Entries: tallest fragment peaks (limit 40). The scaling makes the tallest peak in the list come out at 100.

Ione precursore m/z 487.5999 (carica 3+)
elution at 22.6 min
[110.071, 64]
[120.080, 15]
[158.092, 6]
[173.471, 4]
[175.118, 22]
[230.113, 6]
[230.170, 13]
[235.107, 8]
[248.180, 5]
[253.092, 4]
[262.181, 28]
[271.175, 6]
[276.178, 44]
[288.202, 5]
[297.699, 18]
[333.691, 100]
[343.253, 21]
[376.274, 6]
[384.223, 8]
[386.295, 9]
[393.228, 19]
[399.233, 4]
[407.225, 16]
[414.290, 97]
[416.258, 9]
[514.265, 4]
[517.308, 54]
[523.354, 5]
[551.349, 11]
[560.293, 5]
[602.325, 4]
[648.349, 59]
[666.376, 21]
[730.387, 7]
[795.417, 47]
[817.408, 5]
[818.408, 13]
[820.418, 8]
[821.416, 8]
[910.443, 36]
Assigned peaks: 175.118 is y1 +R, 288.202 is y2 +I, 416.258 is y3 +Q, 517.308 is y4 +T, 648.349 is y5 +M, 795.417 is y6 +F, 910.443 is y7 +D, 343.253 is b1 +[TMT6plex]-L, 414.290 is b2 +A, 551.349 is b3 +H, 276.178 is b3^2, 666.376 is b4 +D, 333.691 is b4^2, 407.225 is b5^2 +F, 158.092 is y1-NH3, 271.175 is y2-NH3, 399.233 is y3-NH3, 514.265 is b7-H2O^2, 386.295 is a2, 523.354 is a3, 230.113 is TQ internal, 253.092 is HD internal, 110.071 is immonium H, 120.080 is immonium F, 230.170 is whole tag
Matches:
- [TMT6plex]-LAHDFMTQIR: 0.99
Modifications: a TMT 6/10/11-plex tag on the N-terminus; Chemical formula: C62[13C]4H106N17[15N]O17S; Bonds covered: 9 of 9; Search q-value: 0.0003; Protein match: Putative phosphatidylinositol transporter protein (CTHT_0017550, G0S2K5); Protein positions: 198-207; Order not shown by the fragments: none

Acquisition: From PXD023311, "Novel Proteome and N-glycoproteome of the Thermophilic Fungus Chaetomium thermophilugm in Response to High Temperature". Species of origin: Thermochaetoides thermophila. Sample conditions: strain: CGMCC 3.17990; material: mycelium; medium: CCM medium; time: 3 days growth; temperature: 30, 50 and 55 °C mixed in one TMT set; fraction: 17. Enzyme: trypsin. Which instrument and fragmentation? Q Exactive Plus and HCD.